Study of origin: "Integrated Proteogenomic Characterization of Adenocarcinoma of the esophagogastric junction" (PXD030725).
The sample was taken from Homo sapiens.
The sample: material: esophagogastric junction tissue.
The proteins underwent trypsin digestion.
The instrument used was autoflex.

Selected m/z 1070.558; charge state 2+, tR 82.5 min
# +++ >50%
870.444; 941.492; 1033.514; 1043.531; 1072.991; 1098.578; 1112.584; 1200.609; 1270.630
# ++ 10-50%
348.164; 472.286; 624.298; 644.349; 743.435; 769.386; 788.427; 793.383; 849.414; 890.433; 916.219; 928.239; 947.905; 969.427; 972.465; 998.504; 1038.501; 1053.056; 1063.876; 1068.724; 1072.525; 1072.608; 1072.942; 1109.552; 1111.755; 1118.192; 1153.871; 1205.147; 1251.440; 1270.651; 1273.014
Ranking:
  LGELQSELAGVADFSATYLR 0.90
Mods: none | Elemental formula: C95H150N24O32 | Theoretical neutral mass: 2139.0848 Da | Explained intensity: 19% | Bond coverage: 5 of 19 | Protein: Integrator complex subunit 4 (INTS4, Q96HW7) | Residues: 646-665 | Measured neutral mass: 2139.101 Da
Annotation: 870.444 [b8], 941.492 [b9], 972.465 [y8], 998.504 [b10], 1043.531 [y9], 1270.651 [y12]